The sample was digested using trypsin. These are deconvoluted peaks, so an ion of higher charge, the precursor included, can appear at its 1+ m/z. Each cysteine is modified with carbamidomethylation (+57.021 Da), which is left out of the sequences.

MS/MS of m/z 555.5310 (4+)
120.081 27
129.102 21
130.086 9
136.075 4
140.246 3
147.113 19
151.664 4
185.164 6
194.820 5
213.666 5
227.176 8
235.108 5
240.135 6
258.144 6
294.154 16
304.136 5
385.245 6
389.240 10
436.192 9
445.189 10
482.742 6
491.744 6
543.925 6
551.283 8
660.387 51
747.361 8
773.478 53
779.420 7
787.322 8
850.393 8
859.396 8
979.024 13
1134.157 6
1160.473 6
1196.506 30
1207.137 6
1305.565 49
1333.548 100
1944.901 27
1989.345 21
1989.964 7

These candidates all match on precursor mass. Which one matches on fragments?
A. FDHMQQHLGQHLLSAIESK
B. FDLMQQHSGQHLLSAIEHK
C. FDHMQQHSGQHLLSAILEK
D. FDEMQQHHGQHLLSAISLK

(C)
The counts of b and y ions that match are 3 for A, 2 for B, 9 for C and 2 for D.

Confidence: 99%
Peaks accounted for: 120.08 Imm-F, 129.10 y1-H2O, 130.09 y1-NH3, 147.11 y1, 227.18 int(LL), 235.11 a2, 258.14 y2-H2O, 385.25 int(LLSA), 389.24 y3, 445.19 b11+++, 551.28 precursor-NH3++++, 660.39 y6, 773.48 y7, 787.32 b6, 850.39 b15-H2O++, 859.40 b15++, 1196.51 b10, 1333.55 b11